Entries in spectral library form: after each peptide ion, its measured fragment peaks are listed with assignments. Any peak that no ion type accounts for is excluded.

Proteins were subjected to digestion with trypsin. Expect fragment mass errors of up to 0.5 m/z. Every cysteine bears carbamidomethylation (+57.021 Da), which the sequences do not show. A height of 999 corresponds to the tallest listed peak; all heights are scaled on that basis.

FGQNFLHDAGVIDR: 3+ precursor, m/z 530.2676
205.05 75 b2+
403.26 274 y3+
404.31 53 y3+ iso1
422.97 113 b7++
441.88 238 y8++
447.12 58 b4+
462.48 102 y12+++
480.39 93 b8++
498.42 290 y9++
559.35 251 y5+
560.31 75 y5+ iso1
571.74 202 y10++
629.00 680 y11++
630.34 148 y6+
631.37 54 y6+ iso1
693.12 405 y12++
721.58 999 y13++
745.39 194 y7+
746.46 39 y7+ iso1
882.49 67 y8+
How sure: 0.99

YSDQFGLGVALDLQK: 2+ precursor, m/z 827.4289
388.34 90 y3+
503.37 190 y4+
613.45 90 a5+
616.43 209 y5+
623.44 73 b5-H2O+
641.24 141 b5+
680.37 58 b6-H2O+
687.49 757 y6+
688.63 55 y6+ iso1
793.48 194 b7-H2O+
843.56 999 y8+
868.57 55 b8+
939.65 56 y9-NH3+
949.54 160 b9-H2O+
956.66 243 y9+
967.52 201 b9+
968.70 58 b9+ iso1
995.80 73 y10-H2O+
1013.70 877 y10+
1014.71 76 y10+ iso1
1020.59 79 b10-H2O+
1038.55 64 b10+
1133.62 74 b11-H2O+
1151.74 93 b11+
1160.77 392 y11+
1266.74 71 b12+
1507.90 75 b14+
How sure: 0.99

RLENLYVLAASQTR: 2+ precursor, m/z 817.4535
399.26 294 b3+
496.36 302 b4-NH3+
633.32 601 y6+
739.34 476 y13++
746.34 715 y7+
761.59 336 a6+
772.49 570 b6-NH3+
789.57 711 b6+
845.44 597 y8+
888.57 851 b7+
889.60 263 b7+ iso1
984.62 368 b8-NH3+
1001.64 646 b8+
1008.63 828 y9+
1009.77 284 y9+ iso1
1055.56 287 b9-NH3+
1072.68 665 b9+
1121.56 462 y10+
1126.66 269 b10-NH3+
1143.69 658 b10+
1230.84 409 b11+
1235.75 999 y11+
1358.83 251 b12+
1364.91 544 y12+
1459.98 280 b13+
1477.99 562 y13+
How sure: 0.99